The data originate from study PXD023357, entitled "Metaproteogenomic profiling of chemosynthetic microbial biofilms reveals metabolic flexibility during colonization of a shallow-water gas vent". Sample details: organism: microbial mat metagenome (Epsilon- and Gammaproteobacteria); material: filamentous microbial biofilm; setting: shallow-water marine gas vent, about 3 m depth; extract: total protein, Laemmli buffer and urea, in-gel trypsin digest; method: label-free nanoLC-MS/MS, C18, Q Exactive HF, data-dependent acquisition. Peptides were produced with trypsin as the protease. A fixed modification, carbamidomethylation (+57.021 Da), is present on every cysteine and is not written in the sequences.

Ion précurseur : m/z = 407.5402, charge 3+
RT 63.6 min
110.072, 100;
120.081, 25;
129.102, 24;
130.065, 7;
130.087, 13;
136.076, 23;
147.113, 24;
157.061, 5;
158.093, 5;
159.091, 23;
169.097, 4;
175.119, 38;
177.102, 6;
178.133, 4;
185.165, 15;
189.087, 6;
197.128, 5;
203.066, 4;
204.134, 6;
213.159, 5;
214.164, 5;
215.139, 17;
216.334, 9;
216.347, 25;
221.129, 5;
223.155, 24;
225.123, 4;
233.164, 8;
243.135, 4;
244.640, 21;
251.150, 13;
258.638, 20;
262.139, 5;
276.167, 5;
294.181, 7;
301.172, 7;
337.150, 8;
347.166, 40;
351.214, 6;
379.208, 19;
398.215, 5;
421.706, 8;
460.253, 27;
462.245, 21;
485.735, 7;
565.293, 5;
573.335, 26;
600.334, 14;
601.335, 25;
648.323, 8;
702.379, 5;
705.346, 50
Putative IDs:
1. HIGAHGWWTR [almost certain]
Mods: none | Calculated monoisotopic mass: 1219.5999 Da | Precursor mass error: -0.9 ppm | Intensity explained: 44% | Bond coverage: 7 of 9 | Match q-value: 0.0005 | Neutral mass: 1219.599 Da | Order not shown by the fragments: H1-I2, G3-A4
Labelled peaks: imm(H) at 110.072, y1-NH3 at 158.093, imm(W) at 159.091, y1 at 175.119, a2 at 223.155, b2 at 251.150, b5^2+ at 258.638, y2 at 276.167, a4 at 351.214, b4 at 379.208, y6^2+ at 421.706, y3 at 462.245, y8^2+ at 485.735, y4 at 648.323, y5 at 705.346